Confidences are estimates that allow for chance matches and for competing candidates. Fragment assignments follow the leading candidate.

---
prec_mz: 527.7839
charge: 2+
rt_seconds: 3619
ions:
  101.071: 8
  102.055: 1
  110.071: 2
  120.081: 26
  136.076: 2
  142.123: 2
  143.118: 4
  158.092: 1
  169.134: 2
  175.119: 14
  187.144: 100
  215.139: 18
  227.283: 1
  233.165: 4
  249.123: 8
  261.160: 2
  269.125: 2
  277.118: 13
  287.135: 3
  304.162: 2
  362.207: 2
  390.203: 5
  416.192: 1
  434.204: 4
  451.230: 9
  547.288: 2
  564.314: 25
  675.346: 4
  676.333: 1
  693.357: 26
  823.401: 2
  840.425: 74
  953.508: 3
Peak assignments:
ion	m/z
imm E	102.055
imm F	120.081
y1-NH3	158.092
y1	175.119
a2	187.144
b2	215.139
int(LF-CO)	233.165
int(FE-CO)	249.123
int(LF)	261.160
int(FE)	277.118
y2-NH3	287.135
y2	304.162
b3	362.207
int(LFE)	390.203
y3-NH3	434.204
y3	451.230
y4-NH3	547.288
y4	564.314
y5-H2O	675.346
y5-NH3	676.333
y5	693.357
y6-NH3	823.401
y6	840.425
y7	953.508
Plausible peptides:
* TLFELFER (firm, 99%)
PTMs: none
Error: +3.6 ppm
Share of listed intensity explained: 94%
Peptide ends: one end was not made by the enzyme
Stretches of unproven order: none

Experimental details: Proteins were proteolysed with trypsin. These are HCD spectra.